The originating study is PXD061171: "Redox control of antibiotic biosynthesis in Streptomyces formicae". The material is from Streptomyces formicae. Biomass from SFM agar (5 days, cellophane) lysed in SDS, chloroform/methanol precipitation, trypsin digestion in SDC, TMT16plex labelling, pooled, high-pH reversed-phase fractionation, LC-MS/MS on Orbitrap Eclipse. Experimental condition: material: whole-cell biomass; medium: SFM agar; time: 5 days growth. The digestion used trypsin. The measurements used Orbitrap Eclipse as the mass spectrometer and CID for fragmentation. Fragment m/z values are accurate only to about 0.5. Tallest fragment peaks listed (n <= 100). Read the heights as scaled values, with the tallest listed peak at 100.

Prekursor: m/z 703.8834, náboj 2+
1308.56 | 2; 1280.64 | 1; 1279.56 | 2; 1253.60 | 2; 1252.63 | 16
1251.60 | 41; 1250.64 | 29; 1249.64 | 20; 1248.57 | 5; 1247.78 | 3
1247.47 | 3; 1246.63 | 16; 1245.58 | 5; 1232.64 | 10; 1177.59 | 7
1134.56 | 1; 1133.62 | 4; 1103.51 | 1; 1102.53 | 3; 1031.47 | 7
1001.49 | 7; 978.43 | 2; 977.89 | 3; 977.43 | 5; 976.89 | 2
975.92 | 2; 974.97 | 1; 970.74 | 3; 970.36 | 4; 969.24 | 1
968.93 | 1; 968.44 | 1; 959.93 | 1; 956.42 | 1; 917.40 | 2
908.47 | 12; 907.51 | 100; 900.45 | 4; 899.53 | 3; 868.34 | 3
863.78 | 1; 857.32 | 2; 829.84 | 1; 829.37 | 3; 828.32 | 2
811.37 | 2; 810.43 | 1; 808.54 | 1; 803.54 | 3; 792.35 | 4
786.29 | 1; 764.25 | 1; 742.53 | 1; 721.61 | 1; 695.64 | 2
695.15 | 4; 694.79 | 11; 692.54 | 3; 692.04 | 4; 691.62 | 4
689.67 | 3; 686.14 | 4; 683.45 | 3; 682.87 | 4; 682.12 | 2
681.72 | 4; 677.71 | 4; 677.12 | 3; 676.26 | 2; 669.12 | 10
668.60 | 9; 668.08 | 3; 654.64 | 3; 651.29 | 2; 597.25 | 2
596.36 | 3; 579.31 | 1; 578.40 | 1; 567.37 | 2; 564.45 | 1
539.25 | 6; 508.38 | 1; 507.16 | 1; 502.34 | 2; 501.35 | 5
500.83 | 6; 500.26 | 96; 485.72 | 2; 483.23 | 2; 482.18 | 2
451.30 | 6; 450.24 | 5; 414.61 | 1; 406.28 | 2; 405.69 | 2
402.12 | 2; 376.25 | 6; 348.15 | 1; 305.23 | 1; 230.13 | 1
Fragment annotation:
829.37: y7
900.45: y8
1001.49: y9
406.28: b1
899.53: b6
1133.62: b8
1232.64: b9
694.79: precursor-H2O(2+)
1134.56: b8 isotope
Ranked matches:
  [+304.2071]-TTASYAAYVR: 0.90
Mods: a TMTpro tag on the N-terminus; Molecular formula: C57[13C]7H100N14[15N]2O19; Calculated mass: 1405.7526 Da; Error: -0.3 ppm; Bond coverage: 6 of 9; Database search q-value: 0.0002; From protein: Putative secreted protein (KY5_3505, A0A291QAL8); Residues: 493-502; Species: Streptomyces formicae; Stretches of unproven order: S4-A6, A7-Y8